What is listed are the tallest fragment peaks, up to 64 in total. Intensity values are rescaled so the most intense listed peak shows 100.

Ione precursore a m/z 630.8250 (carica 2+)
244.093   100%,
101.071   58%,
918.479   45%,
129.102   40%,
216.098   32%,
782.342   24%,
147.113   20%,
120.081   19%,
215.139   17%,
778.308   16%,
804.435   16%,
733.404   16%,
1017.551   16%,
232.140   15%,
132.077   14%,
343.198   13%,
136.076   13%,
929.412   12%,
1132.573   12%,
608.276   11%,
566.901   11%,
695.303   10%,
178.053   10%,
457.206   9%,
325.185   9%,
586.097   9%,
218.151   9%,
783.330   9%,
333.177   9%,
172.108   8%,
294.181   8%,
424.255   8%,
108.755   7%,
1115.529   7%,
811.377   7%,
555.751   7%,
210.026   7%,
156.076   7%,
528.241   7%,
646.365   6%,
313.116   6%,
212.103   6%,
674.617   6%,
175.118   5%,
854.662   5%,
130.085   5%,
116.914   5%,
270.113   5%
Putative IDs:
- [Carbamidomethyl]-ADVNASTLVDAK 0.65
- AD[Carbamidomethyl]VNASTLVDAK 0.20
- anything else 0.15
Neutral mass: 1259.635 Da
Peak annotations (first sequence):
101.071: a1
129.102: y1-H2O
130.085: y1-NH3
147.113: y1
215.139: int TL
216.098: a2
218.151: y2
244.093: b2
333.177: y3
457.206: b4
528.241: b5
646.365: y6
733.404: y7
804.435: y8
918.479: y9
1017.551: y10
1132.573: y11

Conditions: The sample originates from Flavobacterium johnsoniae. The protease used was trypsin. Instrument of acquisition: Q Exactive Plus. Charge deconvolution was applied to those fragments whose charge was readable.